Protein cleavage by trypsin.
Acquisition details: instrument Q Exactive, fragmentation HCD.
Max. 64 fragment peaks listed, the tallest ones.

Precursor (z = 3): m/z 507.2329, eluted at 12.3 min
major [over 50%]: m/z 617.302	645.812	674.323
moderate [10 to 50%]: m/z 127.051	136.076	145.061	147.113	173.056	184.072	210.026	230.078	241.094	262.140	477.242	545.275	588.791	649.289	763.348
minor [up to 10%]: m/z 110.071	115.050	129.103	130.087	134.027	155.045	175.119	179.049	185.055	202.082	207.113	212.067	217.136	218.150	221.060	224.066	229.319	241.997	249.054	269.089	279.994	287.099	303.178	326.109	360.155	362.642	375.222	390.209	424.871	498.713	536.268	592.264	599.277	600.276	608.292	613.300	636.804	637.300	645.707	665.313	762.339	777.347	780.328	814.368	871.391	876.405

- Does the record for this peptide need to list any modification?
  Yes. The peptide carries the following: deamidation on N2.

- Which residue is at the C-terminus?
  Arginine (R).

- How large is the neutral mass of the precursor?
  Result 1518.677 Da; calc: (m/z − 1.00728) × 3.

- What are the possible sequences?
  GN(+0.98)GGGSGRVGAGDSSGAR
P(correct): 0.95

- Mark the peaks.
  y1 = 175.119 | y3 = 303.178 | y4 = 390.209 | y5 = 477.242 | y6 = 592.264 | y7 = 649.289 | y9 = 777.347 | y12 2+ = 545.275 | y13 2+ = 588.791 | y14 2+ = 617.302 | y15 2+ = 645.812 | y16 2+ = 674.323 | b2 = 173.056 | b3 = 230.078 | b4 = 287.099 | y12-H2O 2+ = 536.268 | y14-H2O 2+ = 608.292 | y15-H2O 2+ = 636.804 | y15-NH3 2+ = 637.300 | y16-H2O 2+ = 665.313 | b2-H2O = 155.045 | b3-H2O = 212.067 | b4-H2O = 269.089 | b5-H2O = 326.109 | a2 = 145.061 | a3 = 202.082 | int. GG = 115.050

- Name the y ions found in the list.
  y1, y3, y4, y5, y6, y7, y9, y12, y13, y14, y15 and y16.

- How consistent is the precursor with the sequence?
  Error in ppm: -0.2 (calculated m/z 507.2330).

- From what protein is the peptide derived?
  Very-long-chain (3R)-3-hydroxyacyl-CoA dehydratase 2 (Hacd2, Q9D3B1), residues 12 to 29.

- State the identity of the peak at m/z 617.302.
  m/z 617.302 is y14 2+: the last 14 residues (GSGRVGAGDSSGAR), charge 2+.